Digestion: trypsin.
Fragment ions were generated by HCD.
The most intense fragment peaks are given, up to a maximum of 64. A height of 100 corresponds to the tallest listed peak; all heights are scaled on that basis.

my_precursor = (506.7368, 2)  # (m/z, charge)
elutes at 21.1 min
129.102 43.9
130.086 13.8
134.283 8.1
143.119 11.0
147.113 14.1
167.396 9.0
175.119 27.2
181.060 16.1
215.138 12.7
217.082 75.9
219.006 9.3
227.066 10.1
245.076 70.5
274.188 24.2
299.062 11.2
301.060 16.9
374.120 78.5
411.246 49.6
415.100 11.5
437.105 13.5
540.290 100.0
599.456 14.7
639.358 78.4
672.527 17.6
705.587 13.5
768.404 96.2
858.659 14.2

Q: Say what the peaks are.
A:
* 175.119 = y1
* 274.188 = y2
* 411.246 = y3
* 540.290 = y4
* 639.358 = y5
* 768.404 = y6
* 245.076 = b2
* 374.120 = b3
* 227.066 = b2-H2O
* 217.082 = a2

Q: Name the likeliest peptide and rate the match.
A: DQ[Deamidated]EVEHVR
Match confidence: 0.99
Other contenders: none

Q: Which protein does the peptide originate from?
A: Cingulin (CGN, Q9P2M7), residues 512 to 519.

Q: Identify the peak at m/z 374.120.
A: m/z 374.120, ion b3, the first 3 residues (DQE), charge 1+.

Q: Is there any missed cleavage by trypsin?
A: No site was missed.

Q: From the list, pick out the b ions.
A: b2 and b3.